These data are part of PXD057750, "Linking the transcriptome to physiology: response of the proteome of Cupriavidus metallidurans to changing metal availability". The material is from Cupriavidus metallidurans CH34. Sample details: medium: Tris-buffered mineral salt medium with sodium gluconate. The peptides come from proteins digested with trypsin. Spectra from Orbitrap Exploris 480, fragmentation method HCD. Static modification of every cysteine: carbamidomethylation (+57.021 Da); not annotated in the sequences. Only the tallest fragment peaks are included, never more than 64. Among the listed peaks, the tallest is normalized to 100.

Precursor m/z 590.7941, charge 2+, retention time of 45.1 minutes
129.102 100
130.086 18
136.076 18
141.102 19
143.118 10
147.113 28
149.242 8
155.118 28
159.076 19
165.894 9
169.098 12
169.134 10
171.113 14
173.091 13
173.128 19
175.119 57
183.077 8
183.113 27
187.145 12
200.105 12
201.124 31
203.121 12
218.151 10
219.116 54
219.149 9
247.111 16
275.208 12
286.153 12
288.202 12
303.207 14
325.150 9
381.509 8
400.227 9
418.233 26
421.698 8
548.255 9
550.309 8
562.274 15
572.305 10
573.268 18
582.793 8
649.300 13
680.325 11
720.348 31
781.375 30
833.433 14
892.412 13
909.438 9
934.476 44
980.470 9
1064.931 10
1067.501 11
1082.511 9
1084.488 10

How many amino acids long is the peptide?
Length: 11 residues.

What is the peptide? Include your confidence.
#1 M[+15.9949]VTIATNMAGR	99%

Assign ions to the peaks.
mz,ion
175.12,y1
219.12,a2
934.48,y9
720.35,y7
183.11,b2-CH4SO
247.11,b2
833.43,y8
649.30,y6
286.15,y3-NH3
548.26,y5

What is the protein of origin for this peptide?
Protein translocase subunit SecA (secA, Q1LIN6), residues 502 to 512.

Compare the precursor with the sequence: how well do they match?
Error -0.3 ppm vs. calculated m/z 590.7943.

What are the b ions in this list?
b2.